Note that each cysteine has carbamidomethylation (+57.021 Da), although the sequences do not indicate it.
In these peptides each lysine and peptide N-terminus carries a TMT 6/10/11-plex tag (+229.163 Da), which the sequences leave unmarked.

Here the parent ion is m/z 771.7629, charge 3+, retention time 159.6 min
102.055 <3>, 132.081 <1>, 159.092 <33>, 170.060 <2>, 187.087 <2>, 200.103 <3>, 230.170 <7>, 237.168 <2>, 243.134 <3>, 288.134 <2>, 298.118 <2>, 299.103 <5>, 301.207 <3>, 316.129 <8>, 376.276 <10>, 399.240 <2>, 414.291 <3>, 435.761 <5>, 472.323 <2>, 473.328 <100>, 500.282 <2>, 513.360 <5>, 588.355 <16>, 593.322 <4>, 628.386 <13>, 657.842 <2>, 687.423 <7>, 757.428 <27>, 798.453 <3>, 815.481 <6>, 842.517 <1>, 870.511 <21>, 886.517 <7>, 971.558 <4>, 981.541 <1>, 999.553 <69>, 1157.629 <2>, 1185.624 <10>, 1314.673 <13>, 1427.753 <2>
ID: ALVDELEWEIAQVDPK, probability 99%
Elemental formula: C100[13C]8H171N21[15N]2O32; Calculated mass: 2312.2670 Da; Mass error: -0.0 ppm; Explained intensity: 93%; Cleavages seen: 15 of 15; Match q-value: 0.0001; Protein: Saposin B-type domain-containing protein (S100A3, A0ABI7ZYV1); Taxon: Felis catus; Neutral mass: 2312.267 Da; Order not fixed by the main ion series: none
Annotated peaks:
- y2, 473.328
- b7, 999.553
- imm. W, 159.092
- b5, 757.428
- b6, 870.511
- y3, 588.355
- b4, 628.386
- b9, 1314.673
- y1, 376.276
- b8, 1185.624
- internal EW, 316.129
- y6, 886.517
- whole tag, 230.170
- y4, 687.423
- y5, 815.481
- b3, 513.360
- a7, 971.558
- internal AQ, 200.103
- b2, 414.291
- imm. E, 102.055
- internal EL, 243.134
- b1, 301.207
- y5-NH3, 798.453
- internal EW-CO, 288.134
- internal EW-H2O, 298.118
- b10, 1427.753
- y2++, 237.168
- y5-H2O++, 399.240
- a6, 842.517
- b7-H2O, 981.541

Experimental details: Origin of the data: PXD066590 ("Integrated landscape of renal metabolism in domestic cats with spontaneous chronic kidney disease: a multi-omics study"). Species sampled: Felis catus. Sample conditions: material: kidney medulla. Enzymatic digestion was performed using trypsin. Note that the instrument was Orbitrap Fusion Lumos.